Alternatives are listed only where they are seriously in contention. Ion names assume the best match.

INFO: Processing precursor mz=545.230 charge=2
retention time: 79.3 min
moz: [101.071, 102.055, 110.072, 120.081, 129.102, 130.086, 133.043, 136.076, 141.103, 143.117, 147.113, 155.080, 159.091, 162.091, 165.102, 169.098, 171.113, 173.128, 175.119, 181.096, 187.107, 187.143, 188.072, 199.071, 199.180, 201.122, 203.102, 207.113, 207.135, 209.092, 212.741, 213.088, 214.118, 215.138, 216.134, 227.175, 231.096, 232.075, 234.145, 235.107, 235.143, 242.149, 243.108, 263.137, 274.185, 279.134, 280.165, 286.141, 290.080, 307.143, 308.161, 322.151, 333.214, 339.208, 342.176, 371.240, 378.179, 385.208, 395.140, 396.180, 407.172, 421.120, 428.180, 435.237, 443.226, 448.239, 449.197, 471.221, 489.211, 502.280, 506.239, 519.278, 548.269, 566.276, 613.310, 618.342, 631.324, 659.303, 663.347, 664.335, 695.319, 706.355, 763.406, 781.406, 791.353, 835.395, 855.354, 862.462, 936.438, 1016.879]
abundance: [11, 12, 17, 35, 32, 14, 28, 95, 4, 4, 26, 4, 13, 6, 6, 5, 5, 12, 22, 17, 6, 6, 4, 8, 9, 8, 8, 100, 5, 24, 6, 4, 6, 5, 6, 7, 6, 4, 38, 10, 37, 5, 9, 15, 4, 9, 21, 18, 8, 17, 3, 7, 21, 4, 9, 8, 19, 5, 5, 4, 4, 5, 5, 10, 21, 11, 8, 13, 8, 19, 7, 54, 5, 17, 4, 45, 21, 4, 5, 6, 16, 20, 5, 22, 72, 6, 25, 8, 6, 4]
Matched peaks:
102.055	immonium E
120.081	immonium F
133.043	immonium C(cam)
175.119	y1
207.113	a2
235.107	b2
322.151	y2
371.240	y3-CH4SO
395.140	b3
396.180	y6-CH4SO^2
428.180	y6^2
435.237	y3
502.280	y4-CH4SO
548.269	y4-H2O
566.276	y4
631.324	y5-CH4SO
695.319	y5
791.353	y6-CH4SO
855.354	y6
Peptide call: SFC(cam)EMLM(ox)R
Estimated probability: 98%
Calculated mass: 1088.4453 Da
Explained intensity: 32%
Backbone bonds with an ion: 6 of 7
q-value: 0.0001
From protein: Class II histocompatibility antigen, M alpha chain (H2-DMa, P28078)
Residues: 103-110
Organism: Mus musculus
Observed mass: 1088.445 Da
Stretches of unproven order: S1-F2

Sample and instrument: The sample was obtained from Mus musculus. The sample: genotype: wild type; material: spleen; extract: integral membrane fraction (carbonate-extracted); time: adult. Proteins were proteolysed with trypsin.